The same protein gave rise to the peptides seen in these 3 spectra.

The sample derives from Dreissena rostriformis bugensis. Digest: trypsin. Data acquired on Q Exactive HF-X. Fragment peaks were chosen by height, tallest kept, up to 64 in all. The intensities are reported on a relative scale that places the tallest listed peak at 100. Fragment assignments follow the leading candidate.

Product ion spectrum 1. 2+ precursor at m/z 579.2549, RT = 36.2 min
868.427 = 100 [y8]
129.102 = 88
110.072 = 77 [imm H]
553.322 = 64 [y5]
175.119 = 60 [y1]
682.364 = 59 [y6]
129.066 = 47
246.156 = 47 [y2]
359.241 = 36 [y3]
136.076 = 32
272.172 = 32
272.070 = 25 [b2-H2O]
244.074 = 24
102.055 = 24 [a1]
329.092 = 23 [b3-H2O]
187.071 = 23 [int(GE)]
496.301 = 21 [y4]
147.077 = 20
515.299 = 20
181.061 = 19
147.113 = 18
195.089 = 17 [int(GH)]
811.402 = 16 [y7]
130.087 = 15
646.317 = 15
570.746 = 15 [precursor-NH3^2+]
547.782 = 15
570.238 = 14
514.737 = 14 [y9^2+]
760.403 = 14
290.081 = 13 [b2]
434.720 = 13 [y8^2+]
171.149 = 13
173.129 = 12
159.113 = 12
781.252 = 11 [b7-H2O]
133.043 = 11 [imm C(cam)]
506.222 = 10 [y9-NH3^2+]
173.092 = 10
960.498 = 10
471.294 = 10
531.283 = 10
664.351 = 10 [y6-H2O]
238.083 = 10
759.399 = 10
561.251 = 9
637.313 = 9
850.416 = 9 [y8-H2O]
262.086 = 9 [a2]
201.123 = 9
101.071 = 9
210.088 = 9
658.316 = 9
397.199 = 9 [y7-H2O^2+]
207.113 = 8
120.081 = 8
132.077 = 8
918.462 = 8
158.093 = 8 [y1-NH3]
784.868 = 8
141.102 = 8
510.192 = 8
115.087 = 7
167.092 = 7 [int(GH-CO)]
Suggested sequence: EC(cam)GEEGHLAR (prob. 0.99)

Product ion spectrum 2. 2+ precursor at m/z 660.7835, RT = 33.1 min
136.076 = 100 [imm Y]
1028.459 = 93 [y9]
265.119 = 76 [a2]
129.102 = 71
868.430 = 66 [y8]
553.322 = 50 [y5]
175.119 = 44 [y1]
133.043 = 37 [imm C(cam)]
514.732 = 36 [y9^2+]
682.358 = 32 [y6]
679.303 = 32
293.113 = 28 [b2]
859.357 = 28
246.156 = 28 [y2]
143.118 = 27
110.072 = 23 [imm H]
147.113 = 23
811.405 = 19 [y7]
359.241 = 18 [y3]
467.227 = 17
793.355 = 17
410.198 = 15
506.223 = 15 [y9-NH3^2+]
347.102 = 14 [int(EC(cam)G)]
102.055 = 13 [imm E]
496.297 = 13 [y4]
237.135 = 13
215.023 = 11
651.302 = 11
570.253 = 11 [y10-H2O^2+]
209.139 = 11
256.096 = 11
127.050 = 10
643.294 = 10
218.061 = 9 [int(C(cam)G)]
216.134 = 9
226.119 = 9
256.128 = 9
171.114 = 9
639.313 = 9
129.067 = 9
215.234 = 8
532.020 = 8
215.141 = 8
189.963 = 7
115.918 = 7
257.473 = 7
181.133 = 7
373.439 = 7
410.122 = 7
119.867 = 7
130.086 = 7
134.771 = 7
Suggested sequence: YEC(cam)GEEGHLAR (prob. 0.99)

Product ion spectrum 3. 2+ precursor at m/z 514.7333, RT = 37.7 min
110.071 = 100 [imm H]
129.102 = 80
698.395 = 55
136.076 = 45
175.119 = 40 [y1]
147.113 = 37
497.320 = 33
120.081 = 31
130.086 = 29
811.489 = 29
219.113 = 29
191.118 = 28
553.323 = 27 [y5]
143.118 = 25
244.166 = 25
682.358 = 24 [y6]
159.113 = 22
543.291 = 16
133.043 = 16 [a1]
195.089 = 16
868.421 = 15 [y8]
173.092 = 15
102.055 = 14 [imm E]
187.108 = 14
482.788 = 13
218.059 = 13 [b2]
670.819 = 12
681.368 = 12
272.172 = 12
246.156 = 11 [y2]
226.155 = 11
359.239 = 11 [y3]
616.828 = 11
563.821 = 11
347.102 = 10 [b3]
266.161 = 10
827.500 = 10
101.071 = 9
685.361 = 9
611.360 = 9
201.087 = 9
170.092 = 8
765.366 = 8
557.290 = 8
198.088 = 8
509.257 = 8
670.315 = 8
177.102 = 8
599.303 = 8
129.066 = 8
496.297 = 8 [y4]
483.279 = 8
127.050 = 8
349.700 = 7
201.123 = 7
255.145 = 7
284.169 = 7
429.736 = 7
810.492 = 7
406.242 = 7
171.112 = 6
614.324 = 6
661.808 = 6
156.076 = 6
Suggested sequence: C(cam)GEEGHLAR (prob. 0.99)

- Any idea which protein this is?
  CCHC-type domain-containing protein (DPMN_000110, A0A9D4RP81, Dreissena polymorpha).

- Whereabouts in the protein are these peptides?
  YECGEEGHLAR (157-167), ECGEEGHLAR (158-167), CGEEGHLAR (159-167).

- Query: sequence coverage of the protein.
  11 of 180 residues; coverage 6%.